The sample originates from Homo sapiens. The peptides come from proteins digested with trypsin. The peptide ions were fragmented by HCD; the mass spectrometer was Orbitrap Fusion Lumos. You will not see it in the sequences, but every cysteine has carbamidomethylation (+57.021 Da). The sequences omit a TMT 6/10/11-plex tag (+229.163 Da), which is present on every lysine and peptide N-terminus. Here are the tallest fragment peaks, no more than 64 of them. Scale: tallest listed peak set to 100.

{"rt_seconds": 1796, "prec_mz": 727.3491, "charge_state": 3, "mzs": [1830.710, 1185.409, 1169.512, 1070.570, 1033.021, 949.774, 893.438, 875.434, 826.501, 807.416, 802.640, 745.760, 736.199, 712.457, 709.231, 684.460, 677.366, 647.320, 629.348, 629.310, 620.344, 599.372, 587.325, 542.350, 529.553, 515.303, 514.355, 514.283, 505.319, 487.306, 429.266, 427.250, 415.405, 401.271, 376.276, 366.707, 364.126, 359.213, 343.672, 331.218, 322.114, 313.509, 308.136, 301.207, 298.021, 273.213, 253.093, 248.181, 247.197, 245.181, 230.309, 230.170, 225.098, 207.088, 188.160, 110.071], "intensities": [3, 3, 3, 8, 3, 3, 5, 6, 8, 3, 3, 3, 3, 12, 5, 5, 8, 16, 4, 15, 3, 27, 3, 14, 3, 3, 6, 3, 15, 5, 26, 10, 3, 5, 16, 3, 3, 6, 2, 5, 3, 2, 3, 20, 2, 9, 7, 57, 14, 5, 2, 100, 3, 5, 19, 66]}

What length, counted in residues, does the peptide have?
Number of residues: 15.

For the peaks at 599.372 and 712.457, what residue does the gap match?
The gap comes to 113.085. The residue that fits is leucine or isoleucine (L/I), residue mass 113.084.

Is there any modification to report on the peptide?
The answer is yes: phosphorylation on S10.

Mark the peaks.
ion	m/z
Imm-H	110.07
int DH-CO	225.10
tag ion	230.17
int DH	253.09
a1	273.21
b1	301.21
y1	376.28
a2	401.27
b2	429.27
y2-H2O	487.31
y2	505.32
a3	514.36
b3	542.35
b4	599.37
y3	620.34
y4	677.37
a5	684.46
b5	712.46
b6	826.50
y6-H3PO4	875.43
b8	1070.57

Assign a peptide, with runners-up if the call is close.
AQLGINEDHS(ph)EGDEK
Estimated confidence: very high, 99%

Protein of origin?
Cytospin-A (SPECC1L, Q69YQ0), residues 211 to 225.